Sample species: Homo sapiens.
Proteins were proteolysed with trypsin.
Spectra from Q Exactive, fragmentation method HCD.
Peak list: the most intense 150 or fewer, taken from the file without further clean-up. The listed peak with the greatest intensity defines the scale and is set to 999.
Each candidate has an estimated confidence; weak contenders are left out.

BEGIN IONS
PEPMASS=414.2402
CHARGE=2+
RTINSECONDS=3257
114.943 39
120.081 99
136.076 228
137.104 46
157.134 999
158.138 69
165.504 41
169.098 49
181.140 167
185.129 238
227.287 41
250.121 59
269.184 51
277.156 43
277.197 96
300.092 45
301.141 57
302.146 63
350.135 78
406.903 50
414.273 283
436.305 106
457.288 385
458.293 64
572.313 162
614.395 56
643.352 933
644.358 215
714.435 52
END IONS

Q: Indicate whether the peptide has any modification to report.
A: Yes, specifically a heavy SILAC label on R7.

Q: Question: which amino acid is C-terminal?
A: Arginine [R].

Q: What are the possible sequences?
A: AIADYLR(+6.02) [85%] or ALADYIR(+6.02) [10%]

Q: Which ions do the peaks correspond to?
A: 136.076 is immonium Y | 157.134 is a2 | 158.138 is a2 isotope | 181.140 is y1 | 185.129 is b2 | 277.156 is int. YL | 277.197 is y2-NH3 | 350.135 is int. ADY | 457.288 is y3 | 458.293 is y3 isotope | 572.313 is y4 | 643.352 is y5 | 644.358 is y5 isotope

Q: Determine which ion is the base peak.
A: The peak at m/z 157.134 comes from a2, that is, the first 2 residues (AI), charge 1+, minus CO.

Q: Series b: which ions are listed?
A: b2.